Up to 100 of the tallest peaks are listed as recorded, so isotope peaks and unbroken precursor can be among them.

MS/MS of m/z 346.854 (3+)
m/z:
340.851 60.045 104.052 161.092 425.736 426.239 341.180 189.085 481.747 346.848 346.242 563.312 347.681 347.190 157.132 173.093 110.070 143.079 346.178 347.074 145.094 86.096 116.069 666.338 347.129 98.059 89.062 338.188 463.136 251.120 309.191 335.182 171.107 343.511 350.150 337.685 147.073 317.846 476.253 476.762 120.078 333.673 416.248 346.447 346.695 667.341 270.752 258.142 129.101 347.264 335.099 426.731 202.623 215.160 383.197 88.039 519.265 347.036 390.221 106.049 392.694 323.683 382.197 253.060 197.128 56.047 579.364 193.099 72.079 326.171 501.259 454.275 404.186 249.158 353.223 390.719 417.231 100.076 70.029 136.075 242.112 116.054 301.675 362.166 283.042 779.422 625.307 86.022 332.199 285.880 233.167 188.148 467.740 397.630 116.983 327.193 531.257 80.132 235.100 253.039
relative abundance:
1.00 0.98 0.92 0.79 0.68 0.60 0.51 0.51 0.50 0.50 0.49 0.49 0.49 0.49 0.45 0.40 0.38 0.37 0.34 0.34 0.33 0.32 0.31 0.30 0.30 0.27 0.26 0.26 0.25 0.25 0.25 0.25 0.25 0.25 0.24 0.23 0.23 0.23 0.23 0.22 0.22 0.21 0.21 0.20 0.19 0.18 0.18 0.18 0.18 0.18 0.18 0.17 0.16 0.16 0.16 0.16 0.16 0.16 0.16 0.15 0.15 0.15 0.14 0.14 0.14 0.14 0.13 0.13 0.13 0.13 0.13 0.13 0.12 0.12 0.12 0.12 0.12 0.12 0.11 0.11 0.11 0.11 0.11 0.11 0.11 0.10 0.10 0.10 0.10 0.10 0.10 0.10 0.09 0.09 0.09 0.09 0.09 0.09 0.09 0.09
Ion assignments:
y5 666.338
y5^2+ 333.673
y6 779.422
y7^2+ 425.736
y8^2+ 476.253
b2 189.085
b7^2+ 382.197
y1-18 129.101
y2-18 258.142
y4-18 501.259
y8-17^2+ 467.740
b3-18 242.112
a1 60.045
a2 161.092
parent-18^3+ 340.851
parent^3+ 346.848
immonium L/I 86.096
immonium D 88.039
immonium F 120.078
y7^2+ isotope 426.239
y5 isotope 667.341
Candidates, best first:
- STALFDKEK, probability 99%
Calculated monoisotopic mass: 1037.5393 Da

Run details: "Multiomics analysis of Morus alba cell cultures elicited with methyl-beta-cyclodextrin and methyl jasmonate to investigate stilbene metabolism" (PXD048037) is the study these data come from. Organism: Morus alba. Sample details: material: suspension culture cells; extract: total protein, phenol extraction, tryptic digest. Proteolysis was carried out with trypsin. Note that the data were acquired on 6550 iFunnel Q-TOF LC/MS with CID fragmentation.